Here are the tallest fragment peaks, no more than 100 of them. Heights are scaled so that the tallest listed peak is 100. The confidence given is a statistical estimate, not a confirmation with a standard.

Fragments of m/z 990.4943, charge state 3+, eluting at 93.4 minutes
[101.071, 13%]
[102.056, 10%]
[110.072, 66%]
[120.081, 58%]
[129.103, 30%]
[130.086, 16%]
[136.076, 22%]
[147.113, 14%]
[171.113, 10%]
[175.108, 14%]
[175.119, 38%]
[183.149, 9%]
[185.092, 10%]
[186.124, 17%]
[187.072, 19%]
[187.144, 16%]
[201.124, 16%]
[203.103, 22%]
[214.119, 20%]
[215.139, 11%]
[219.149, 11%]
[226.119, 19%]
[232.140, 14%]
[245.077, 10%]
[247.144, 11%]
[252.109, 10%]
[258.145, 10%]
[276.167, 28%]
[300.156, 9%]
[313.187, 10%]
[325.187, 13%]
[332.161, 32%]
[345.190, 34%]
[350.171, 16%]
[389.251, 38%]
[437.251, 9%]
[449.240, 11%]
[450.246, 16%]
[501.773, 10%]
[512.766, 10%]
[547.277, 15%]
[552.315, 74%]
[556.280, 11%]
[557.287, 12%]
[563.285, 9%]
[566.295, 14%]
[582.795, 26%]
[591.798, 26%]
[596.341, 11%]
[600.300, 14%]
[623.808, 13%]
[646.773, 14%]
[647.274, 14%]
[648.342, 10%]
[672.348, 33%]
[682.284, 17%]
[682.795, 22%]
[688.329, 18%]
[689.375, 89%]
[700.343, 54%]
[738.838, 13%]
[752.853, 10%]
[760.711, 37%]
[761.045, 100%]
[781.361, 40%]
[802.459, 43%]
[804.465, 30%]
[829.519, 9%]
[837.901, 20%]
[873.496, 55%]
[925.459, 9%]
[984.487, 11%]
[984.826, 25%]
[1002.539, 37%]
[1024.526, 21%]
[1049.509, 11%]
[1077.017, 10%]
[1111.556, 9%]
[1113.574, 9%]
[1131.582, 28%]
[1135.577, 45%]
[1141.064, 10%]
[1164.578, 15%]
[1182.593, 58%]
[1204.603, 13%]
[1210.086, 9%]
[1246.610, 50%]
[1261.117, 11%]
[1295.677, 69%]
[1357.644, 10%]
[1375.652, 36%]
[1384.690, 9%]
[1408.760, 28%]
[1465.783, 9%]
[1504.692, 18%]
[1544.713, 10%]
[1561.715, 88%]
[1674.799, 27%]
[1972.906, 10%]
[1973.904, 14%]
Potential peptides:
1. TTFVNHPQVSALLGEEDEEALHYLTR (confidence 99%)
Modified residues: none
Calculated mass: 2968.4567 Da
Error: +1.5 ppm
Bond coverage: 23 of 25
Protein: Protein SET (SET, Q01105)
Protein's organism: Homo sapiens
Observed mass: 2968.461 Da
Interpreted peaks:
175.119: y(1)
276.167: y(2)
389.251: y(3)
552.315: y(4)
689.375: y(5)
345.190: y(5)^2
802.459: y(6)
873.496: y(7)
437.251: y(7)^2
1002.539: y(8)
501.773: y(8)^2
1131.582: y(9)
566.295: y(9)^2
1246.610: y(10)
623.808: y(10)^2
1375.652: y(11)
688.329: y(11)^2
1504.692: y(12)
752.853: y(12)^2
1561.715: y(13)
781.361: y(13)^2
1674.799: y(14)
837.901: y(14)^2
1135.577: y(20)^2
1261.117: y(22)^2
203.103: b(2)
350.171: b(3)
449.240: b(4)
563.285: b(5)
700.343: b(6)
925.459: b(8)
1024.526: b(9)
512.766: b(9)^2
1111.556: b(10)
556.280: b(10)^2
1182.593: b(11)
591.798: b(11)^2
1295.677: b(12)
648.342: b(12)^2
1408.760: b(13)
1465.783: b(14)
1141.064: b(21)^2
186.124: y(3)-H2O^2
672.348: y(5)-NH3
1113.574: y(9)-H2O
557.287: y(9)-H2O^2
1357.644: y(11)-H2O
185.092: b(2)-H2O
332.161: b(3)-H2O
547.277: b(10)-H2O^2
1164.578: b(11)-H2O
582.795: b(11)-H2O^2
175.108: a(2)
984.826: prec-NH3^3
171.113: int LG
187.072: int GE
187.144: int LT-CO
214.119: int VN
215.139: int LT
219.149: int FV-CO
226.119: int PQ
245.077: int ED
247.144: int FV
252.109: int NH
258.145: int VSA
300.156: int LGE
325.187: int PQV
596.341: int PQVSAL
101.071: imm(Q)
102.056: imm(E)
110.072: imm(H)
120.081: imm(F)
136.076: imm(Y)

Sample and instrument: The material is from Homo sapiens. The sample: material: saliva; clinical group: healthy; fraction: 1. Fragmentation = HCD.